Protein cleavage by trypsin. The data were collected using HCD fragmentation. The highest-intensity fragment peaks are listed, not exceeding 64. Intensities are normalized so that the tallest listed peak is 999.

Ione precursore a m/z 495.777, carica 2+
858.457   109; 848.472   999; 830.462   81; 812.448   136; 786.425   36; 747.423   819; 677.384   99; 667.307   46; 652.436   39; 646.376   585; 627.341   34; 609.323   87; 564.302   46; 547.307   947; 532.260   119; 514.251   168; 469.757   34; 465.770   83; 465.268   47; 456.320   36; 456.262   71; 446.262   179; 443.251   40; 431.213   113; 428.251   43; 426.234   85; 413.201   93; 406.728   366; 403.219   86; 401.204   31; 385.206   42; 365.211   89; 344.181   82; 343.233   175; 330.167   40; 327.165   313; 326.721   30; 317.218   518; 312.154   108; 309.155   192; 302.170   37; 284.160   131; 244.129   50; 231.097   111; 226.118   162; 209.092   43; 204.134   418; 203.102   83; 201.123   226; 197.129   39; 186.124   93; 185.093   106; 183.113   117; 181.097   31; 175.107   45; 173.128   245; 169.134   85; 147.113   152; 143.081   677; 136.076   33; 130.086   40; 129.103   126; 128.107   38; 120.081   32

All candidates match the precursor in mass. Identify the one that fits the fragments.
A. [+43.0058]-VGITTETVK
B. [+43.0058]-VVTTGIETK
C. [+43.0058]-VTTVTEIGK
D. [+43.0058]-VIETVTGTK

The answer is C, [+43.0058]-VTTVTEIGK. Matching b and y ions: 3 for A, 4 for B, 10 for C and 4 for D.

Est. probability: 0.99
Fragment matches: 129.103 -> y1-H2O; 130.086 -> y1-NH3; 143.081 -> b1; 147.113 -> y1; 173.128 -> int(TV-CO); 175.107 -> int(TT-CO); 183.113 -> int(TV-H2O); 185.093 -> int(TT-H2O); 186.124 -> y2-H2O; 201.123 -> int(TV); 203.102 -> int(TT); 204.134 -> y2; 226.118 -> b2-H2O; 231.097 -> int(TE); 244.129 -> b2; 284.160 -> int(TTV-H2O); 302.170 -> int(TTV); 312.154 -> int(VTE-H2O); 317.218 -> y3; 327.165 -> b3-H2O; 330.167 -> int(VTE); 344.181 -> int(TEI); 365.211 -> y7-H2O²⁺; 401.204 -> int(TEIG); 403.219 -> int(TTVT); 426.234 -> b4-H2O; 428.251 -> y4-H2O; 431.213 -> int(TVTE); 443.251 -> int(VTEI); 446.262 -> y4; 547.307 -> y5; 646.376 -> y6; 747.423 -> y7; 830.462 -> y8-H2O; 848.472 -> y8